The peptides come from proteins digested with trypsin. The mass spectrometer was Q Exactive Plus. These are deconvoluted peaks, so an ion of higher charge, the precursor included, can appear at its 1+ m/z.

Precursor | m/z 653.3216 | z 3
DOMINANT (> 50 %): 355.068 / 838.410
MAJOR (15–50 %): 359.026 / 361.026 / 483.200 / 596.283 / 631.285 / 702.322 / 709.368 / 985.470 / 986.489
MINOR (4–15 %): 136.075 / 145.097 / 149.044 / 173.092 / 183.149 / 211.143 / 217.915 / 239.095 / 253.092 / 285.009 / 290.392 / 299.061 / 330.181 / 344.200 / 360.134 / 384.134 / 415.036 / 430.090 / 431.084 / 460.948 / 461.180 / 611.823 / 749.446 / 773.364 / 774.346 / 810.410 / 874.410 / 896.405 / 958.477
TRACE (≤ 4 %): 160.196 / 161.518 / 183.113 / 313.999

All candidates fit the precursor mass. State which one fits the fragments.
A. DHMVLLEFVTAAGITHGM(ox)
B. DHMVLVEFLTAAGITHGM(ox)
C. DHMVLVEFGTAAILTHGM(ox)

Candidate A.

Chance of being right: 90%
Also possible: DHMVLLEFVTAAGITH(ox)GM, probability 10%
Annotated peaks (best match): int TA-CO (145.097), int TA (173.092), b2+ (253.092), int MVL (344.200), y3+ (360.134), b3+ (384.134), y4+ (461.180), b4+ (483.200), b5+ (596.283), y6+ (631.285), y7+ (702.322), b6+ (709.368), y8+ (773.364), y9-CH4SO+ (810.410), b7+ (838.410), y9+ (874.410), b8+ (985.470)